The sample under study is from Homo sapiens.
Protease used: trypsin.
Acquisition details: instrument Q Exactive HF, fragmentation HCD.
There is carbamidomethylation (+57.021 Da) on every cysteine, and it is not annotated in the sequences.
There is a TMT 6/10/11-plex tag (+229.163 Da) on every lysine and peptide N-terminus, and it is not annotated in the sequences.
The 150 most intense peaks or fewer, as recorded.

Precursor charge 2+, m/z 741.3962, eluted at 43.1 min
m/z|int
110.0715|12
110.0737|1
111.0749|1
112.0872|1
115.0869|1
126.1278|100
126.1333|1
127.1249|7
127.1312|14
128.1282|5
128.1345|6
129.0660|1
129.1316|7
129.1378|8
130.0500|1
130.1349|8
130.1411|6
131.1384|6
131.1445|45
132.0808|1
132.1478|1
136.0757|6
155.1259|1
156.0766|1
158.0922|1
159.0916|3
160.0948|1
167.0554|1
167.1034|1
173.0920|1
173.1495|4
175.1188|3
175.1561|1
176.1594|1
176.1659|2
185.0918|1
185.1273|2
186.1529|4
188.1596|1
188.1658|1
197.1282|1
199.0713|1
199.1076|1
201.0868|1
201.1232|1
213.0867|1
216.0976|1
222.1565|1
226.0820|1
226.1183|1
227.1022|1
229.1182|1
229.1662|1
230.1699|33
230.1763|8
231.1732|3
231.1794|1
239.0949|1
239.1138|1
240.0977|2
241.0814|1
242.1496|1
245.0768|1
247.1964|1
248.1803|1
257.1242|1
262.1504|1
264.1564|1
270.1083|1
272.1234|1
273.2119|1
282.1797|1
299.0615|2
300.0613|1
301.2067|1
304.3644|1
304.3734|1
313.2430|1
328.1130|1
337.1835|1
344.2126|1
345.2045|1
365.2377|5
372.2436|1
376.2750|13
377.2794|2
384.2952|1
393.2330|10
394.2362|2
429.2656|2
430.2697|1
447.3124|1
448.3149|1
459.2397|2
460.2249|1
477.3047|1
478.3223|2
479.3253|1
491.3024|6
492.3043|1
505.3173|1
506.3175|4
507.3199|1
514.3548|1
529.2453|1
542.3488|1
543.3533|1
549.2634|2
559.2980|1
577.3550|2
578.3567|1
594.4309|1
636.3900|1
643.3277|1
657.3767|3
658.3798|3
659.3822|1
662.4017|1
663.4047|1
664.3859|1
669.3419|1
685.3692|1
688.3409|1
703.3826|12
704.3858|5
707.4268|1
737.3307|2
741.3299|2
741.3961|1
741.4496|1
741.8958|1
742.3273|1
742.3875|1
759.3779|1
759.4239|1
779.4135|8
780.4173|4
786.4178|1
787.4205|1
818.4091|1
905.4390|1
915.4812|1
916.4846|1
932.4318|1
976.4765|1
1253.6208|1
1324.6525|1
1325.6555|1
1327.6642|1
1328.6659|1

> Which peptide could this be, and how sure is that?
YIASDPDDK
Probability: 99%

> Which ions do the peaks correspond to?
y1: 376.2750
y2: 491.3024
y4: 703.3826
y5: 818.4091
y6: 905.4390
y7: 976.4765
b1: 393.2330
b2: 506.3175
b3: 577.3550
b4: 664.3859
b5: 779.4135
y4-H2O: 685.3692
a1: 365.2377
a2: 478.3223
a4: 636.3900
prec 2+: 741.3961
internal DPD: 328.1130
Y immonium: 136.0757
whole tag: 230.1699
tag reporter: 126.1278
tag reporter: 126.1333
tag reporter: 127.1249
tag reporter: 127.1312
tag reporter: 128.1282
tag reporter: 128.1345
tag reporter: 129.1316
tag reporter: 129.1378
tag reporter: 130.1349
tag reporter: 130.1411
tag reporter: 131.1384
tag reporter: 131.1445
tag reporter isotope: 132.1478
whole tag isotope: 231.1732
y1 isotope: 377.2794
b1 isotope: 394.2362
a2 isotope: 479.3253
y2 isotope: 492.3043
b2 isotope: 507.3199
b3 isotope: 578.3567
y4 isotope: 704.3858
prec 2+ isotope: 741.8958
b5 isotope: 780.4173

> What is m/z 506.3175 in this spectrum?
Ion b2 is the peak at m/z 506.3175: the first 2 residues (YI), charge 1+.

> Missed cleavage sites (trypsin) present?
The peptide contains none.